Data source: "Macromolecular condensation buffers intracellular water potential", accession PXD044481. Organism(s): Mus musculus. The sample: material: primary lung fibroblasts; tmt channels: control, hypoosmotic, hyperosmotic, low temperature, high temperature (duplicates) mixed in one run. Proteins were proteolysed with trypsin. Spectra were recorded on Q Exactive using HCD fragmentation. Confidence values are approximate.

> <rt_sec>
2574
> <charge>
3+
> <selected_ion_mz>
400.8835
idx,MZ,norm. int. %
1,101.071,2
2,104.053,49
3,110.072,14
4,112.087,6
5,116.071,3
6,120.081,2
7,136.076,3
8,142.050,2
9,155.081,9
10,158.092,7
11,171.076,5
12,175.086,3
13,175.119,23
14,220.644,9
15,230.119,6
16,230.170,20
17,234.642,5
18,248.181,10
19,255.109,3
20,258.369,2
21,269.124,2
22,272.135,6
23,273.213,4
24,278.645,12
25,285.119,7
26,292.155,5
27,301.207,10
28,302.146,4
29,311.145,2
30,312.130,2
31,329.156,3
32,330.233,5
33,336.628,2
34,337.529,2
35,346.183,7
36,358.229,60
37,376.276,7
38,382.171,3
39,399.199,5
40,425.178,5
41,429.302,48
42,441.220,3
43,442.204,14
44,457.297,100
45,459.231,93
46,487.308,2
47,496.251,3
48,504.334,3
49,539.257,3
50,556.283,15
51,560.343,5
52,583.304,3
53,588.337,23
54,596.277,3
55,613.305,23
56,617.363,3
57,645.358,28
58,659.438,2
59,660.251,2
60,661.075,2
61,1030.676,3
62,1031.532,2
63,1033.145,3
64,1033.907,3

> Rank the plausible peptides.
{"[TMT6plex]-AGVMGPP[Oxidation]GNR": "90%"}

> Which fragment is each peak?
- 457.297: b3+
- 459.231: y4+
- 358.229: b2+
- 104.053: M immonium
- 429.302: a3+
- 645.358: b5+
- 175.119: y1+
- 588.337: b4+
- 613.305: y6+
- 230.170: tag ion
- 556.283: y5+
- 442.204: y4-NH3+
- 278.645: y5++
- 301.207: b1+
- 155.081: internal GP
- 285.119: internal P[Oxidation]GN
- 346.183: y3+
- 158.092: y1-NH3+
- 230.119: y4++
- 272.135: y2-NH3+
- 112.087: R-NH3 immonium
- 330.233: a2+
- 560.343: a4+
- 171.076: internal P[Oxidation]G
- 273.213: a1+
- 382.171: internal PP[Oxidation]GN
- 596.277: y6-NH3+
- 329.156: y3-NH3+
- 617.363: a5+
- 441.220: y4-H2O+
- 539.257: y5-NH3+